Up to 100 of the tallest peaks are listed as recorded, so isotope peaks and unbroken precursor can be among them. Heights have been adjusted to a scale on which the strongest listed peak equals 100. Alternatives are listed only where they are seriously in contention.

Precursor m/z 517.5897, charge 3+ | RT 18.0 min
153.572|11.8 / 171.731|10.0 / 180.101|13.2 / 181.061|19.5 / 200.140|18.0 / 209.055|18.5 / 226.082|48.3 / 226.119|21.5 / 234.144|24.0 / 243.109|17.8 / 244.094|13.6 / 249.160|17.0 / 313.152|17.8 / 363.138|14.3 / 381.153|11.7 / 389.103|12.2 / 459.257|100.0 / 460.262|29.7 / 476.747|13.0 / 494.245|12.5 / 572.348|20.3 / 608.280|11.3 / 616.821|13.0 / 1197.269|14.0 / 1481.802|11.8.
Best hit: ENQNIENHIPQSK
Posterior probability: 90%
Alternatives: nothing close
Mods: none | Calculated mass: 1549.7485 Da | Precursor error: -0.8 ppm | Order not fixed by the main ion series: E1-N2, Q3-I5, E6-H8, P10-Q11, S12-K13
Fragment matches:
226.082,b2-H2O
226.119,internal-PQ
234.144,y2
243.109,internal-NQ
244.094,b2
313.152,internal-PQS
381.153,internal-ENH
459.257,y4
460.262,y4 isotope
476.747,y8 2+
572.348,y5

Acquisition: Experimental condition: organism: Plasmodium falciparum. Digestion of the proteins employed trypsin. The spectra were recorded with HCD fragmentation.